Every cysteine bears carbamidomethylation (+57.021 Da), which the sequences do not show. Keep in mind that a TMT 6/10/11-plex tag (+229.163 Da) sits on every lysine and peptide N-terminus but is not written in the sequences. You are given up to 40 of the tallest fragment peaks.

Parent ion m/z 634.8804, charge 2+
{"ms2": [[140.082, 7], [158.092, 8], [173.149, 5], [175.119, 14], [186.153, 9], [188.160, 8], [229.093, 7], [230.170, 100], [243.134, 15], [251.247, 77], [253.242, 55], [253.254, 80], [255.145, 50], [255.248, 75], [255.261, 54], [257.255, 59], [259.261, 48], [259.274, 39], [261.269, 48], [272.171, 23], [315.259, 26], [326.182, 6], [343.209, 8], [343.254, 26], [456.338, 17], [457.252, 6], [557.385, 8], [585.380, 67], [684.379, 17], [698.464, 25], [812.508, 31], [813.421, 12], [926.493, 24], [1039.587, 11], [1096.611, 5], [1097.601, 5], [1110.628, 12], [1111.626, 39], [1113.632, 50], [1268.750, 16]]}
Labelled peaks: {"y1": 175.119, "y2": 272.171, "y3": 343.209, "y4": 457.252, "y6": 684.379, "y7": 813.421, "b1": 343.254, "b2": 456.338, "b3": 585.380, "b4": 698.464, "b5": 812.508, "y1-NH3": 158.092, "y2-NH3": 255.145, "y3-NH3": 326.182, "a1": 315.259, "a3": 557.385, "precursor": 1268.750, "intact tag": 230.170}
What it could be: {"ILEINNAPR": "99%"}
Formula: C53[13C]4H98N15[15N]O16
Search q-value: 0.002
Protein match: Hemicentin (MGAL_10B047027, A0A8B6FU41)
Peptide ends: one end was not made by the enzyme
Order not fixed by the main ion series: none

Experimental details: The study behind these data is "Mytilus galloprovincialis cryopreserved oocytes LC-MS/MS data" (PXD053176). This one is from Mytilus galloprovincialis. The proteins underwent trypsin digestion. Instrument for these spectra: LTQ Orbitrap Elite.